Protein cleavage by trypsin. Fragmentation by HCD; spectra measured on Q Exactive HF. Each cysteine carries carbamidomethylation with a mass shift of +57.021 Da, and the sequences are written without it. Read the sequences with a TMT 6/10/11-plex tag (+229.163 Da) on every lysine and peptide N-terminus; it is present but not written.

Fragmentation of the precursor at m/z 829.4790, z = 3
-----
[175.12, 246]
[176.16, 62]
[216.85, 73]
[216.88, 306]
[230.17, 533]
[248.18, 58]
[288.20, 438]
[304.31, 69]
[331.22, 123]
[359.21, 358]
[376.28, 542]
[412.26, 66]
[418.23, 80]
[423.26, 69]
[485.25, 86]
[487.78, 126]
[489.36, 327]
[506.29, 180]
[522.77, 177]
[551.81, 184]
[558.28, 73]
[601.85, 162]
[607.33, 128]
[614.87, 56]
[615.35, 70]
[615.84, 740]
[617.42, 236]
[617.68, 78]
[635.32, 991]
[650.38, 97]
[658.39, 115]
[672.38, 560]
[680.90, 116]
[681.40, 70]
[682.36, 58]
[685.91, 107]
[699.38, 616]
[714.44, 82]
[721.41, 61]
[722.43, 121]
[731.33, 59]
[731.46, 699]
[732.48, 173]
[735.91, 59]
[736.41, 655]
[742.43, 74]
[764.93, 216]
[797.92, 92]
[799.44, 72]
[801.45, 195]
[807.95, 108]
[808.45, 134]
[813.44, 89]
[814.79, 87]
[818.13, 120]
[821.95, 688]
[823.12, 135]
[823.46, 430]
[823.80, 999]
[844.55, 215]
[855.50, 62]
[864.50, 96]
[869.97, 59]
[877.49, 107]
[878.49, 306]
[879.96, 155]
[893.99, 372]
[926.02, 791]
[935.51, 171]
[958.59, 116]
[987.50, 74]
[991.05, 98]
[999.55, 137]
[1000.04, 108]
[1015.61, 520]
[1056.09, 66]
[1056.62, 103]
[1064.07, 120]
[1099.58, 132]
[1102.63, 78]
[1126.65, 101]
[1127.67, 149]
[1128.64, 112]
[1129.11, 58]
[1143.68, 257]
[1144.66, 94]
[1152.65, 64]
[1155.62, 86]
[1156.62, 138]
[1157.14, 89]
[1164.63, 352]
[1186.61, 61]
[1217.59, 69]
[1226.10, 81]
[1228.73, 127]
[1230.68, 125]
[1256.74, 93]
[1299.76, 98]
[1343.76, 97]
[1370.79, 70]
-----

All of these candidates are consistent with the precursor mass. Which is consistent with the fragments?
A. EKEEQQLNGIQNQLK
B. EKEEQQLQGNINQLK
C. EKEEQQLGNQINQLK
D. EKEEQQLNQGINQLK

The answer is EKEEQQLQGNINQLK, option B. Count of matched b and y ions: 19 for A, 24 for B, 21 for C and 21 for D.

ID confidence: almost certain
Peak labels:
230.17	tag ion
331.22	a1
359.21	b1
376.28	y1
423.26	b3++
487.78	b4++
489.36	y2
551.81	b5++
607.33	b6-NH3++
615.84	b6++
617.42	y3
672.38	b7++
714.44	y4-NH3
731.46	y4
736.41	b8++
764.93	b9++
813.44	b10-NH3++
821.95	b10++
823.80	p-NH3+++
844.55	y5
869.97	b11-NH3++
878.49	b11++
935.51	b12++
958.59	y6
999.55	b13++
1015.61	y7
1056.09	b14++
1102.63	b5
1126.65	y8-NH3
1143.68	y8
1230.68	b6
1343.76	b7